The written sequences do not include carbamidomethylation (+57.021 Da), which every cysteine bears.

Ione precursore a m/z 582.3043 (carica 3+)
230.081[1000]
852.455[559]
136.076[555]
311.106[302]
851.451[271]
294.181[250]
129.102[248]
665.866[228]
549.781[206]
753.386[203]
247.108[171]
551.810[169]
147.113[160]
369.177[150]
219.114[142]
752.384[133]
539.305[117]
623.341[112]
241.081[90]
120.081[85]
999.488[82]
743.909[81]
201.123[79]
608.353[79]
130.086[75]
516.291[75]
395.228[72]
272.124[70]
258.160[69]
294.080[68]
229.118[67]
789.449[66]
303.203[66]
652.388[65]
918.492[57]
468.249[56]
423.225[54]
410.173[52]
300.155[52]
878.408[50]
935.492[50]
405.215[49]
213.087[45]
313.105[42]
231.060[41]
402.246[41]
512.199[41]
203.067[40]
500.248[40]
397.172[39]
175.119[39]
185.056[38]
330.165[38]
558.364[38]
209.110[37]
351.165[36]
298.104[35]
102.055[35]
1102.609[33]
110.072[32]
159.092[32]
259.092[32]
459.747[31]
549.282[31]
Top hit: EEGVDIALEHIHNIR (very high)
Monoisotopic mass: 1743.8904 Da; Error: +0.4 ppm; Bond coverage: 11 of 14; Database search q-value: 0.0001; Precursor neutral mass: 1743.891 Da; Residues the ladder does not order: G3-V4, N13-I14
What each peak is: 102.055 is a1 | 110.072 is H immonium | 175.119 is y1 | 241.081 is b2-H2O | 259.092 is b2 | 298.104 is b3-H2O | 395.228 is y6^2 | 397.172 is b4-H2O | 402.246 is y3 | 459.747 is y7^2 | 512.199 is b5-H2O | 516.291 is y8^2 | 539.305 is y4 | 551.810 is y9^2 | 608.353 is y10^2 | 652.388 is y5 | 665.866 is y11^2 | 743.909 is y13^2 | 789.449 is y6 | 918.492 is y7 | 1102.609 is y9

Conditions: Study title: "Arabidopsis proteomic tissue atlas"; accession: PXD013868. The material is from Arabidopsis thaliana. Atlas of the proteome and phosphoproteome of 30 tissues of Arabidopsis thaliana Col-0, with protein complex profiling by size-exclusion chromatography in leaf, flower and root, and a seed protein chase experiment with cycloheximide or MG132 over 8 to 24 h. Each sample was deeply fractionated offline, so runs are fractions of samples. Sample conditions: strain: Columbia-0; genotype: wild type. The enzyme used for digestion was trypsin. Instrument and fragmentation method: Q Exactive HF, HCD.